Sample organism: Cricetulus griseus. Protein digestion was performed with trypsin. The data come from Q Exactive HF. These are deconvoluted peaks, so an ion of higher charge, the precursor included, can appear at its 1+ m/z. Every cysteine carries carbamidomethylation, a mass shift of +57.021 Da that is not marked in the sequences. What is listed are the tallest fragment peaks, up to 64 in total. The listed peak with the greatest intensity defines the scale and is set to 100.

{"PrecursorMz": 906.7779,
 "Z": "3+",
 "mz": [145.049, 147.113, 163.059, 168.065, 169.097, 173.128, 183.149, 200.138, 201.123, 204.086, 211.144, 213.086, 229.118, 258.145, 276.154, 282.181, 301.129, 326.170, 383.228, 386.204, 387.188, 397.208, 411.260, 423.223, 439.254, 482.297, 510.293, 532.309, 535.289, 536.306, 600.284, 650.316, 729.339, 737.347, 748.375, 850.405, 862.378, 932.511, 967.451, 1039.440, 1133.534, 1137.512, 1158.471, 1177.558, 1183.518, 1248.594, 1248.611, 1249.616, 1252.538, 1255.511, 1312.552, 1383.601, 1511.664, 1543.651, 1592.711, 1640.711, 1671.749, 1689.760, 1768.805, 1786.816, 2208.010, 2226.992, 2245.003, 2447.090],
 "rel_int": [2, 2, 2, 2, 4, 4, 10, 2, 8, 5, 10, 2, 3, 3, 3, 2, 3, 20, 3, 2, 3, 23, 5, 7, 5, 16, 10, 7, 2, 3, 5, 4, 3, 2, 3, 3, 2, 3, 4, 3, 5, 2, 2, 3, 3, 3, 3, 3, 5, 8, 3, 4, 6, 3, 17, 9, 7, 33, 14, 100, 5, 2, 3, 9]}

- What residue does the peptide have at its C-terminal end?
  Residue: lysine (K).

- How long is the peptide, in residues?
  24 amino acid residues.

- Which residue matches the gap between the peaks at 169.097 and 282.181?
  Gap 113.084: leucine or isoleucine (L/I), residue mass 113.084.

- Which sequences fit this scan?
  APLDIPIPDPPPKDDEMETDKQEK
Posterior probability: 99%

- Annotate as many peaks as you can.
  y(15) (1786.816); y(14) (1689.760); b(4) (397.208); int. PLD (326.170); y(13) (1592.711); a(5) (482.297); y(15)-H2O (1768.805); int. PL (211.144); int. PL-CO (183.149); b(5) (510.293); int. LD-CO (201.123); y(14)-H2O (1671.749); y(4) (532.309); int. PIPD (423.223); int. PLDI (439.254); y(10) (1252.538); b(2) (169.097); int. PPPKDD (650.316); int. PLDIP (536.306); int. LD (229.118); b(9) (932.511); y(2)-H2O (258.145); y(3)-NH3 (387.188); y(2) (276.154); b(3) (282.181); y(3)-H2O (386.204); y(1) (147.113); y(9) (1137.512); int. PD (213.086); int. PPPKD (535.289)